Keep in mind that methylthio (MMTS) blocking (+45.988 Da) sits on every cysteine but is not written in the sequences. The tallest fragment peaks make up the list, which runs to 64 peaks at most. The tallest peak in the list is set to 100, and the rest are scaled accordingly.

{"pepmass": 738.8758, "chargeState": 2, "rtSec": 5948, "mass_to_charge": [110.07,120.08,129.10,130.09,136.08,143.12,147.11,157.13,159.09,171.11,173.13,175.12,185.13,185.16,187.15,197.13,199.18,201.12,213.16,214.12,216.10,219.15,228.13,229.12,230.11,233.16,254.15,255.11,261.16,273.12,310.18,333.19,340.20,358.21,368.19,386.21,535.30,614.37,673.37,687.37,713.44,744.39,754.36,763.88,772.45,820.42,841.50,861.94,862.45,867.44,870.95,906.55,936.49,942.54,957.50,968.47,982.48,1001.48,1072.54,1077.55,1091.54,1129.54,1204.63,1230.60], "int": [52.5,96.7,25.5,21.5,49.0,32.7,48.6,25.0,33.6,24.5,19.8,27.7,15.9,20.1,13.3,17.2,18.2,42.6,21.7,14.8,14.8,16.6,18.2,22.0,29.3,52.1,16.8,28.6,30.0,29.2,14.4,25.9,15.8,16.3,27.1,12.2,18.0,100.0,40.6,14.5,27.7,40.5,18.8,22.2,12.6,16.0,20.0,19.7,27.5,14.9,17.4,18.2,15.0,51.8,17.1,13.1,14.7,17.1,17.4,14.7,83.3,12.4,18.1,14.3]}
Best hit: GGGTLCTQVPALWK 99%
Elemental formula: C65H105N17O18S2 | Theoretical neutral mass: 1475.7265 Da | Mass error: +7.1 ppm | Bond coverage: 8 of 13 | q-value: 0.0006 | Source protein: Deoxyribonuclease-2-alpha (Dnase2, Q9QZK8) | Taxon: Rattus norvegicus
Peak identities: 147.11: y1, 333.19: y2, 614.37: y5, 713.44: y6, 841.50: y7, 942.54: y8, 1091.54: y9, 1204.63: y10, 273.12: b4, 386.21: b5, 129.10: y1-18, 130.09: y1-17, 255.11: b4-18, 368.19: b5-18, 358.21: a5, 216.10: internal-GGT, 159.09: W immonium

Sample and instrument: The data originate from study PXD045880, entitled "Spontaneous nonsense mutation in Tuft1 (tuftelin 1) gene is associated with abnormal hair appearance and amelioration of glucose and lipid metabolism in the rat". In terms of species, the sample is from Rattus norvegicus. Conditions of this sample: strain: BXH6 recombinant inbred; material: liver; genotype: wild type. The protease used was trypsin. How were the spectra acquired? On Orbitrap Exploris 480, using HCD.